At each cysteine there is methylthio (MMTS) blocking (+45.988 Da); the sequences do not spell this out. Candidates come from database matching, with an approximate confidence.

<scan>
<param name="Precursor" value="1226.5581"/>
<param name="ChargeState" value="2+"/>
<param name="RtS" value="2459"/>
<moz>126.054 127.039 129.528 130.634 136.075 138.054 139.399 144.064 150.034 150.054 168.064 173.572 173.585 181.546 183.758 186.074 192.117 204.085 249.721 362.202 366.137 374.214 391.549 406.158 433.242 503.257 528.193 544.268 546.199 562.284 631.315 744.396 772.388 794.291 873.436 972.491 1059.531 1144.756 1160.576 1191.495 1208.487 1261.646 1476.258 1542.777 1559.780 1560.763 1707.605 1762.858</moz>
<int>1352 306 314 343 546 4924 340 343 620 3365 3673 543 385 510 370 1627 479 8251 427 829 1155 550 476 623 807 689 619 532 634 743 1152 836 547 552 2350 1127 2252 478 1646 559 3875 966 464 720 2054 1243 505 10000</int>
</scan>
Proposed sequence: ALN[Glycan:HexNAc2Hex3]TTSVELQEAQR (probable, 90%)
Chemical formula: C98H166N22O50 | Bond coverage: 8 of 13 | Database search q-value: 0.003 | Protein match: Prominin-2 (Prom2, Q3UUY6) | Location: 268-281 | Taxon: Mus musculus | Precursor neutral mass: 2451.102 Da | Order not shown by the fragments: A1-N3, S6-V7, A12-R14
Marked peaks:
1762.86  Y1
204.09  ox HexNAc
138.05  ox HexNAc fragment
168.06  ox HexNAc-2H2O
873.44  y7
1059.53  y9
1559.78  Y0
1160.58  y10
186.07  ox HexNAc-H2O
366.14  ox HexHexNAc
631.32  y5
1261.65  y11
744.40  y6
503.26  y4
528.19  ox Hex2HexNAc
374.21  y3
144.06  ox HexNAc fragment

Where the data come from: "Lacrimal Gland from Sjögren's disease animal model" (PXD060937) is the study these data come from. The sample was taken from Mus musculus. Experimental condition: material: lacrimal gland; strain: NOR/LtJ (NOD-derived); health: Sjögren's disease model (dry eye); time: 38 weeks of age; extract: urea lysate, S-Trap tryptic digest. Protein cleavage by trypsin. Run on Orbitrap Fusion ETD, fragmented with HCD.